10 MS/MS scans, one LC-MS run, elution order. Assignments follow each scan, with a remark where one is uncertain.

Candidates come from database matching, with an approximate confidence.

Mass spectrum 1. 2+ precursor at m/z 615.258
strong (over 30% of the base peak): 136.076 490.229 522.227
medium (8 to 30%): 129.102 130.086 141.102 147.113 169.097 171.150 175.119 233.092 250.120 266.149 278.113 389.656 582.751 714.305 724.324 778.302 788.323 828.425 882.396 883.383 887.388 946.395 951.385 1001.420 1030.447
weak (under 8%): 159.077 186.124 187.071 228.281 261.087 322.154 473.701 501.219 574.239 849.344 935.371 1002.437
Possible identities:
* DAPPAPDDEM[+15.9949]R [99%]
PTMs: oxidation on M10 | Elemental formula: C49H76N14O21S | Precursor neutral mass: 1228.501 Da
Ions assigned:
159.077,a2
175.119,y1
187.071,b2
266.149,int APP
322.154,y2
389.656,y6^2
473.701,y8^2
490.229,y9-CH4SO^2
522.227,y9^2
714.305,y6-CH4SO
778.302,y6
849.344,y7
882.396,y8-CH4SO
946.395,y8

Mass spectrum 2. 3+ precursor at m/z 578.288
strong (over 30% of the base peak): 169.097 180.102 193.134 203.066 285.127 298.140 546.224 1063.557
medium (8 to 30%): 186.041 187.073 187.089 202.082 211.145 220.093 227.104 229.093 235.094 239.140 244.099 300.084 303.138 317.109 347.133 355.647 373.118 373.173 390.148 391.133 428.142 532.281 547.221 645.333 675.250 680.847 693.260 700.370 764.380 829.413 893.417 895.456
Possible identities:
* RPKPGTEEPAPEAPAEG [90%]
PTMs: none | Elemental formula: C74H117N21O27 | Precursor neutral mass: 1731.842 Da
Ions assigned:
187.073,y2-H2O
373.173,y4
532.281,b10^2
645.333,b12^2
680.847,b13^2
829.413,b16^2
895.456,b8
1063.557,b10

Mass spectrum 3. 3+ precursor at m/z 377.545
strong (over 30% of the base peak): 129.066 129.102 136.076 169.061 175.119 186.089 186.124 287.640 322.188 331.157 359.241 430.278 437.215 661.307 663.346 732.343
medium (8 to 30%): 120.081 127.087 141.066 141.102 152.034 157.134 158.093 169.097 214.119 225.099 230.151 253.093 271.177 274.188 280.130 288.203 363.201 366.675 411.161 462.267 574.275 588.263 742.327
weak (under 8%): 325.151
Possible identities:
* TKDQDLAAIR [99%]
PTMs: none | Elemental formula: C47H83N15O17 | Precursor neutral mass: 1129.613 Da
Ions assigned:
158.093,y1-NH3
175.119,y1
230.151,b2
271.177,y2-NH3
288.203,y2
359.241,y3
430.278,y4
588.263,b5

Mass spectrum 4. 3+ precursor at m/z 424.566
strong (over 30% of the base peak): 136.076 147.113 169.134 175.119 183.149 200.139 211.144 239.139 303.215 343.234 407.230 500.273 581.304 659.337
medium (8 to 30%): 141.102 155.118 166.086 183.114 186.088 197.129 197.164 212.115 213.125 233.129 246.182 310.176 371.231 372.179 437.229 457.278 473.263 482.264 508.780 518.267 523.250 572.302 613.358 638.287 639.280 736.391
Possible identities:
* KLEELSDNPVK [99%]
PTMs: none | Elemental formula: C55H94N14O20 | Precursor neutral mass: 1270.676 Da
Ions assigned:
147.113,y1
246.182,y2
343.234,y3
371.231,b3
372.179,int LEE
457.278,y4
482.264,b4-H2O
500.273,b4
572.302,y5
613.358,b5
659.337,y6

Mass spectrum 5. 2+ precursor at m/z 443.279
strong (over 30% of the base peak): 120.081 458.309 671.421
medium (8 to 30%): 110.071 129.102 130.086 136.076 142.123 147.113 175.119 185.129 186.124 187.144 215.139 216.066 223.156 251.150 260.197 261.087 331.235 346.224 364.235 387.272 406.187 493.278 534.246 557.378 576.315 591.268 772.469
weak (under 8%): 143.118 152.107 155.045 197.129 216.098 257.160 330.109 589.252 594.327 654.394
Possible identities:
* LTNVAIVR [99%]
PTMs: none | Elemental formula: C39H72N12O11 | Precursor neutral mass: 884.543 Da
Ions assigned:
175.119,y1
187.144,a2
197.129,b2-H2O
215.139,b2
257.160,y2-NH3
387.272,y3
458.309,y4
557.378,y5
654.394,y6-NH3
671.421,y6
772.469,y7

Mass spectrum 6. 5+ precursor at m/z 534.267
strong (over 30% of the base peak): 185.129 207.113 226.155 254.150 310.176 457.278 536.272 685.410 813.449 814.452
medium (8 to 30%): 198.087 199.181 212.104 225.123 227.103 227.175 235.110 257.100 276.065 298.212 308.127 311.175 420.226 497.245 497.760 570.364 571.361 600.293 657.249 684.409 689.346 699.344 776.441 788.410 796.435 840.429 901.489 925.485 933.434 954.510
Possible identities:
* FSFSPQEQNHQVTHVIVNQHYK [60%]
Precursor neutral mass: 2666.299 Da
Ions assigned:
207.113,a2
235.110,b2
310.176,y2
689.346,y5
788.410,y6
901.489,y7
933.434,b8-H2O

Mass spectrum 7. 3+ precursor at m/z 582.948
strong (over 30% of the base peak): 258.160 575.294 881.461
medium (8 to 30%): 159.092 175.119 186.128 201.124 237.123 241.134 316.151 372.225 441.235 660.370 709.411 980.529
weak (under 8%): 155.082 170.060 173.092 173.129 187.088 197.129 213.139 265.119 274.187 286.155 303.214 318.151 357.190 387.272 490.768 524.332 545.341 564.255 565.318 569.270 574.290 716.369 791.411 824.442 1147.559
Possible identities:
* EAYVHPC[+57.0215]VMDELKR [90%]
PTMs: carbamidomethylation on C7 | Elemental formula: C75H119N21O23S2 | Precursor neutral mass: 1745.822 Da
Ions assigned:
173.092,a2
175.119,y1
303.214,y2
545.341,y4
574.290,y9^2
660.370,y5
791.411,y6
1147.559,y9

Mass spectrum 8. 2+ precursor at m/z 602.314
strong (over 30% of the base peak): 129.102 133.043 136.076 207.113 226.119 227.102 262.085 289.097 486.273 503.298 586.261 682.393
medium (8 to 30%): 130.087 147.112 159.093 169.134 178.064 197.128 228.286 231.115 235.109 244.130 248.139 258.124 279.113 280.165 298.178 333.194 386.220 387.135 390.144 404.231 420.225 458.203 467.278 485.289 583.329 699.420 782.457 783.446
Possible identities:
* QFKVPVTC[+57.0215]QP [90%]
PTMs: carbamidomethylation on C8 | Elemental formula: C54H86N14O15S | Precursor neutral mass: 1202.613 Da
Ions assigned:
133.043,imm. C(cam)
226.119,y2-H2O
227.102,y2-NH3
244.130,y2
248.139,a2
258.124,b2-H2O
280.165,int PVT-H2O
298.178,int PVT
386.220,b3-H2O
387.135,y3-NH3
390.144,int TC[+57.0215]Q
404.231,b3
458.203,int PVTC[+57.0215]
485.289,b4-H2O
486.273,b4-NH3
503.298,b4
583.329,b5-NH3
586.261,y5-H2O
682.393,b6-NH3
699.420,b6
782.457,b7-H2O
783.446,b7-NH3

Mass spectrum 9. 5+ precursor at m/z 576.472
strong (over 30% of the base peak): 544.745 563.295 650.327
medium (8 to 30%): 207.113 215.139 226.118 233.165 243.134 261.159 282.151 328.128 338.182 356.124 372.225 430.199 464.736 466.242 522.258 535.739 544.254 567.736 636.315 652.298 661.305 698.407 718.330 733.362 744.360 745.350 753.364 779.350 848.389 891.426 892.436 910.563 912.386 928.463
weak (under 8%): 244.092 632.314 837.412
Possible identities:
* AIVMAHAPDHVEFSVSFQDM[+15.9949]SPQYR [90%]
PTMs: oxidation on M20 | Elemental formula: C127H188N34O39S2 | Precursor neutral mass: 2877.324 Da
Ions assigned:
282.151,y4^2
338.182,y2
466.242,y3
522.258,b10^2
563.295,y4
632.314,y5-H2O
636.315,b12^2
650.327,y5
733.362,y6-CH4SO
744.360,b14-H2O^2
753.364,b14^2
779.350,y6-H2O
837.412,b16-H2O^2
848.389,y7-CH4SO
912.386,y7

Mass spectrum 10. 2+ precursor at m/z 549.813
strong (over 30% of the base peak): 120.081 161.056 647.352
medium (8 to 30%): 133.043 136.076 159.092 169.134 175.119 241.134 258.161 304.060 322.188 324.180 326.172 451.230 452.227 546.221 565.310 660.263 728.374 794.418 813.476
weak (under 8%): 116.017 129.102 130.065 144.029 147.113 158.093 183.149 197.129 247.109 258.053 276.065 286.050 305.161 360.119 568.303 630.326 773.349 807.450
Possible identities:
* WVPLDIEVK [90%]
PTMs: none | Elemental formula: C53H83N11O14 | Precursor neutral mass: 1097.611 Da
Ions assigned:
129.102,y1-H2O
147.113,y1
159.092,imm. W
258.161,a2
813.476,y7

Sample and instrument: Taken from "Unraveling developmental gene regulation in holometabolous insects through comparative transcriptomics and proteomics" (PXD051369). Sampled organism(s): Bombyx mori. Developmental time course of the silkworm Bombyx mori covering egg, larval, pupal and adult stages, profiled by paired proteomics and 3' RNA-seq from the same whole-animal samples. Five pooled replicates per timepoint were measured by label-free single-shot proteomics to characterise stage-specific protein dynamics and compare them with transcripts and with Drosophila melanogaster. Sample conditions: material: whole animal; time: egg, freshly laid (white); stage: egg. Protease for the digest: trypsin. Run on Orbitrap Exploris 480, fragmented with HCD.